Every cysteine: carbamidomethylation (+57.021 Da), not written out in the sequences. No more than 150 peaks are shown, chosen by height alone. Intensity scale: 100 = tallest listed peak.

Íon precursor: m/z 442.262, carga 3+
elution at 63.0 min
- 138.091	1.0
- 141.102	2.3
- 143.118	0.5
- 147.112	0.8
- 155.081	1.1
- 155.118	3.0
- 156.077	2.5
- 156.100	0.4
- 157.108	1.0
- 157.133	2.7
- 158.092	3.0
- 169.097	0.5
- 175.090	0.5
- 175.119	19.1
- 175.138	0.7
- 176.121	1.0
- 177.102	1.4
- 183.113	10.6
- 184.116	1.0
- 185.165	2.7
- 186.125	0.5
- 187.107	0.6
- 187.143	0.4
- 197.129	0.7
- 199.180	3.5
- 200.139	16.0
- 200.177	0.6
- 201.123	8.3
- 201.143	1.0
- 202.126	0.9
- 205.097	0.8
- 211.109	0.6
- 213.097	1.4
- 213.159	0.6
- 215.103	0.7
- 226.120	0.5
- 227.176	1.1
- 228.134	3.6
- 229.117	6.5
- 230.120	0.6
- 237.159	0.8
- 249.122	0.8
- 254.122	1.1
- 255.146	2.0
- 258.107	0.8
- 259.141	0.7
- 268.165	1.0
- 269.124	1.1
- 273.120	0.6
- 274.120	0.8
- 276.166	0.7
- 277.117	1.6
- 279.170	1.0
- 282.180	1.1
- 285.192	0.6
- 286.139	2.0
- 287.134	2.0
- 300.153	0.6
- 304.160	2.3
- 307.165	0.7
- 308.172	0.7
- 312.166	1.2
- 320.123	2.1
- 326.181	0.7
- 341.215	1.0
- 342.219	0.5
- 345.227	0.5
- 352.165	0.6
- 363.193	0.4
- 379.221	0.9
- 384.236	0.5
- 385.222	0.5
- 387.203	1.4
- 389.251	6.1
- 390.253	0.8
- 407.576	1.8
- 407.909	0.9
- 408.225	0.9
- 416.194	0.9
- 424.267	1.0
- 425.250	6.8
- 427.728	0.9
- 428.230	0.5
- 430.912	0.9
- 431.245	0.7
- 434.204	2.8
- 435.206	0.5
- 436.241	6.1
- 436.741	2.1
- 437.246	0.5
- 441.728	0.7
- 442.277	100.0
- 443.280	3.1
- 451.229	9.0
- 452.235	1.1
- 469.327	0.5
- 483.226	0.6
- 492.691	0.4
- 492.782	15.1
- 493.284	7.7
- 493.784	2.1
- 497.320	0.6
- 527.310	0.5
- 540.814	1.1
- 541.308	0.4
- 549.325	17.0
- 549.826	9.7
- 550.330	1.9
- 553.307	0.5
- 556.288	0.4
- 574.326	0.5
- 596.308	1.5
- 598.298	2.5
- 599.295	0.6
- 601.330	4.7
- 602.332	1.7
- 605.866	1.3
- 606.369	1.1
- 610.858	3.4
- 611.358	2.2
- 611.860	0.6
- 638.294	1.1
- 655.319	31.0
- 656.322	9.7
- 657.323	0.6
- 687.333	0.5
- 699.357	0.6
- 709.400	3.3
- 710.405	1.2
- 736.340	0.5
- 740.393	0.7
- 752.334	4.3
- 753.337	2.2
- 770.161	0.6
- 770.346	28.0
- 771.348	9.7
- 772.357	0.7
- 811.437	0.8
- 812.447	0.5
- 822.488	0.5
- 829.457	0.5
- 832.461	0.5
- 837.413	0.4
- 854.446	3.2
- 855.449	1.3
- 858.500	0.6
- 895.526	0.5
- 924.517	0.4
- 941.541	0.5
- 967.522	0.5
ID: NLLINRPDLTR
Certainty: confident, 99%
Elemental formula: C57H101N19O17 | Monoisotopic mass: 1323.7623 Da | Share of listed intensity explained: 29% | Cleavages seen: 9 of 10 | Species: Cupriavidus metallidurans | Neutral mass: 1323.764 Da
Assigned peaks:
m/z 157.108: y1-H2O
m/z 158.092: y1-NH3
m/z 175.119: y1
m/z 176.121: y1 isotope
m/z 186.125: y3-H2O++
m/z 200.139: a2
m/z 201.143: a2 isotope
m/z 211.109: b2-NH3
m/z 228.134: b2
m/z 259.141: y2-NH3
m/z 276.166: y2
m/z 341.215: b3
m/z 342.219: b3 isotope
m/z 379.221: y6++
m/z 384.236: int(INR)
m/z 389.251: y3
m/z 390.253: y3 isotope
m/z 427.728: y7-NH3++
m/z 428.230: y7-NH3++ isotope
m/z 436.241: y7++
m/z 436.741: y7++ isotope
m/z 437.246: y7++ 2nd isotope
m/z 492.782: y8++
m/z 493.284: y8++ isotope
m/z 493.784: y8++ 2nd isotope
m/z 497.320: int(LINR)
m/z 540.814: y9-NH3++
m/z 549.325: y9++
m/z 549.826: y9++ isotope
m/z 550.330: y9++ 2nd isotope
m/z 601.330: y5
m/z 602.332: y5 isotope
m/z 605.866: y10++
m/z 606.369: y10++ isotope
m/z 854.446: y7-NH3
m/z 855.449: y7-NH3 isotope
m/z 967.522: y8-NH3
Looks chimeric with: LDGFFER (2+), giving b2 229.117, b3 286.139, y2 304.160, y3 451.229, y4 598.298, y5 655.319, y6 770.346

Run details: The specimen is from Cupriavidus metallidurans CH34. Recorded for this sample: medium: Tris-buffered mineral salt medium with sodium gluconate. Protease: trypsin. The spectra come from Orbitrap Exploris 480, and fragmentation was by HCD.